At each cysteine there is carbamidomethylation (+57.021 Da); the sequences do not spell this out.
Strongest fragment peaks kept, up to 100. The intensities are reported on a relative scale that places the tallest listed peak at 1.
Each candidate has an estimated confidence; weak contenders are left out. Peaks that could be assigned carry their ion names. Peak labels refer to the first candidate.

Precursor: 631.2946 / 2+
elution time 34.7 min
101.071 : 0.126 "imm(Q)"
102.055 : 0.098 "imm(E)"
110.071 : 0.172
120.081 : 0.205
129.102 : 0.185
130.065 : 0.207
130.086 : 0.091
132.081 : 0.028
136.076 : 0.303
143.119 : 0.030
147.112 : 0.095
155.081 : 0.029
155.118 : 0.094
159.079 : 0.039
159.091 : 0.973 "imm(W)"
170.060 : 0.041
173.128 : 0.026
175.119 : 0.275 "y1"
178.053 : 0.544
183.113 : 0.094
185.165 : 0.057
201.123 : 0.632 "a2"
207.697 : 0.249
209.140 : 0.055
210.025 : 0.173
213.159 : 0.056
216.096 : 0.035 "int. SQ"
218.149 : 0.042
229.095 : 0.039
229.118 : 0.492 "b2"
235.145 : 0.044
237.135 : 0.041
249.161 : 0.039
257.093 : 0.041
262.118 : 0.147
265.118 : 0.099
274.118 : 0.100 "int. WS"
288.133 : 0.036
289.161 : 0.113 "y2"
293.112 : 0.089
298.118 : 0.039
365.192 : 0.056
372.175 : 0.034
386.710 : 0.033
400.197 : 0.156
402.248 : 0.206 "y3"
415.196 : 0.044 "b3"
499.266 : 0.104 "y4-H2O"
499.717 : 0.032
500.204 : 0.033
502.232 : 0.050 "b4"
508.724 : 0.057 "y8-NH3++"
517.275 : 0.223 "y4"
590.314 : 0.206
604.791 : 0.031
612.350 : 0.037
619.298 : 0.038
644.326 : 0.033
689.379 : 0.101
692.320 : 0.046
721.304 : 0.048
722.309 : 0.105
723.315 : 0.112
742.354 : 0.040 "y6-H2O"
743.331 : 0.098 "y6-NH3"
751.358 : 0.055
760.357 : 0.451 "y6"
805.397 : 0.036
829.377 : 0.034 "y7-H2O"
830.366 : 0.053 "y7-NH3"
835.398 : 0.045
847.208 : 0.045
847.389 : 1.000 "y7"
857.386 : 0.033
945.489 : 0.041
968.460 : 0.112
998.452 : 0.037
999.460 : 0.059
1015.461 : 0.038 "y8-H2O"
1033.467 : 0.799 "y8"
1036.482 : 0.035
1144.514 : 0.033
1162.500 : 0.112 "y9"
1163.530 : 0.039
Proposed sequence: VEWSQDDLNR, high
Elemental formula: C53H80N16O20 | Precursor mass error: +0.9 ppm | Bonds covered: 8 of 9 | Observed mass: 1260.575 Da

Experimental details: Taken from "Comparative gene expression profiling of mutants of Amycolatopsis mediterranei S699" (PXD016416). The sample was obtained from Amycolatopsis mediterranei S699. Conditions of this sample: material: cells. Proteins were digested with trypsin. The mass spectrometer was Q Exactive.